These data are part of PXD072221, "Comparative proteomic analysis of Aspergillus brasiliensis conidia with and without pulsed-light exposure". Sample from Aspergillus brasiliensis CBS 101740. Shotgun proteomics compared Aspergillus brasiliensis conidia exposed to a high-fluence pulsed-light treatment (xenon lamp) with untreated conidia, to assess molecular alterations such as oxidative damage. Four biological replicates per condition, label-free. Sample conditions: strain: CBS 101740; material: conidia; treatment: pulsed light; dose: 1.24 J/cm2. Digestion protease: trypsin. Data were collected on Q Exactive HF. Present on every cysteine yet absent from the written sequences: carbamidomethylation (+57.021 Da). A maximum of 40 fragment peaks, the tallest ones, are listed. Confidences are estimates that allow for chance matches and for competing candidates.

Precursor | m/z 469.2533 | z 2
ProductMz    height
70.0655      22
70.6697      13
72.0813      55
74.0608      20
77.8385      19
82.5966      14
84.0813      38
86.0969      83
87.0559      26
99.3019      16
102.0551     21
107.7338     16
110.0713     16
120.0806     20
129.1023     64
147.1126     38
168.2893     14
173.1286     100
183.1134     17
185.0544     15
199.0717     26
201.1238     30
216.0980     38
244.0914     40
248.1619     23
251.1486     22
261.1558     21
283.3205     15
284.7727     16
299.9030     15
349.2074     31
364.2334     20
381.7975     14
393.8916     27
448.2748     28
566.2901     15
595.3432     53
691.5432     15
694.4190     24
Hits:
- NEVFVTTK	confident, 99%
Mods: none | Chemical formula: C42H68N10O14 | Precursor error: +0.4 ppm | Share of listed intensity explained: 47% | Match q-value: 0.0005 | Source protein: D-xylose reductase [NAD(P)H] (ASPBRDRAFT_78137, A0A1L9U8C0) | Species: Aspergillus brasiliensis | Residues the ladder does not order: N1-E2
Peak labels: 72.0813 (imm. V), 74.0608 (imm. T), 84.0813 (imm. K-NH3), 87.0559 (a1), 102.0551 (imm. E), 120.0806 (imm. F), 129.1023 (y1-H2O), 147.1126 (y1), 216.0980 (a2), 244.0914 (b2), 248.1619 (y2), 349.2074 (y3), 448.2748 (y4), 595.3432 (y5), 694.4190 (y6)